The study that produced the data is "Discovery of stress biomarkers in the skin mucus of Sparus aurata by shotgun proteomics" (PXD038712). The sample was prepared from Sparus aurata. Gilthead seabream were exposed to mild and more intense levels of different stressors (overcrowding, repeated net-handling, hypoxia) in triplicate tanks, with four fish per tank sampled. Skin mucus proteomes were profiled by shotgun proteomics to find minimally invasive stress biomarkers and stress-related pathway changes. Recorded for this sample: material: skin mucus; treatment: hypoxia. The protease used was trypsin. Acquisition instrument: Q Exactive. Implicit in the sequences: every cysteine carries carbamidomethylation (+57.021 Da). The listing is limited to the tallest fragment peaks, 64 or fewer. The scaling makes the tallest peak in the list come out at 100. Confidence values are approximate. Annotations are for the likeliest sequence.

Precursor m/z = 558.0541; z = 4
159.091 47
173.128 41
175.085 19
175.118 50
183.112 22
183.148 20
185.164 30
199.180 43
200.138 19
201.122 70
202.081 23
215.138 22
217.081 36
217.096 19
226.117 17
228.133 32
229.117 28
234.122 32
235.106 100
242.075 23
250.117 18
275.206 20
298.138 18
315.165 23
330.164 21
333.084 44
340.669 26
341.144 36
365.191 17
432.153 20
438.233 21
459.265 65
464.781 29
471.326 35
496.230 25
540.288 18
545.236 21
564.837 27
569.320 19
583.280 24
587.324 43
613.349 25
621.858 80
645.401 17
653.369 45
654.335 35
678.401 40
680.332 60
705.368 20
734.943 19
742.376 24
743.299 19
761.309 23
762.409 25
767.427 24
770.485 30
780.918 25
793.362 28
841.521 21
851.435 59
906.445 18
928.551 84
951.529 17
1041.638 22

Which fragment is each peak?
* 275.206 = y2 +KK
* 471.326 = y4 +PV
* 770.485 = y7 +GNK
* 841.521 = y8 +A
* 928.551 = y9 +S
* 464.781 = y9^2
* 1041.638 = y10 +L
* 564.837 = y11^2 +S
* 621.858 = y12^2 +N
* 678.401 = y13^2 +I
* 734.943 = y14^2 +L
* 333.084 = b3 +DGC
* 432.153 = b4 +V
* 545.236 = b5 +L
* 761.309 = b7 +SE
* 613.349 = y12-17^2
* 743.299 = b7-18
* 315.165 = internal INS
* 330.164 = internal LSE

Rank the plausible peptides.
DGCVLSELINSLSAGNKPVKK
Certainty: high, 99%

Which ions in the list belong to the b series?
b3, b4, b5 and b7.